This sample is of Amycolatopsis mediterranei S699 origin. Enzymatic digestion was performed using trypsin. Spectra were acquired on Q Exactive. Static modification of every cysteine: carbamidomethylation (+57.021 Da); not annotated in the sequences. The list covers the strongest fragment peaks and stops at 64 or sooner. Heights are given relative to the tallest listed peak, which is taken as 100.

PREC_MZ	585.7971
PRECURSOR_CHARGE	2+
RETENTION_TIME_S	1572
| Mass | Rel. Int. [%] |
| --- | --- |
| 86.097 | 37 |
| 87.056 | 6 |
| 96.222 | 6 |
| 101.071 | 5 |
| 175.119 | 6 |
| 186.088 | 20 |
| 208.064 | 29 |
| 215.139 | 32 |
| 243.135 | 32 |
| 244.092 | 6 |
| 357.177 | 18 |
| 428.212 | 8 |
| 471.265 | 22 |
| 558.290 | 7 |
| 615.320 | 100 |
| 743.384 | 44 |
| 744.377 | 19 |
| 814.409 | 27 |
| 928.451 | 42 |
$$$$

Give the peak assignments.
* 175.119 = y1
* 471.265 = y4
* 558.290 = y5
* 615.320 = y6
* 743.384 = y7
* 814.409 = y8
* 928.451 = y9
* 243.135 = b2
* 357.177 = b3
* 428.212 = b4
* 215.139 = a2
* 186.088 = internal NA
* 244.092 = internal EN
* 86.097 = L/I immonium
* 87.056 = N immonium
* 101.071 = Q immonium

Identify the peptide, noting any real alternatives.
{"LENAQGSPQAR": 0.99}

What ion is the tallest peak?
The peak at m/z 615.320 is assigned to y6, which represents the last 6 residues (GSPQAR), charge 1+.

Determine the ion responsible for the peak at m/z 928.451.
The identity of the m/z 928.451 peak is y9: the last 9 residues (NAQGSPQAR), charge 1+.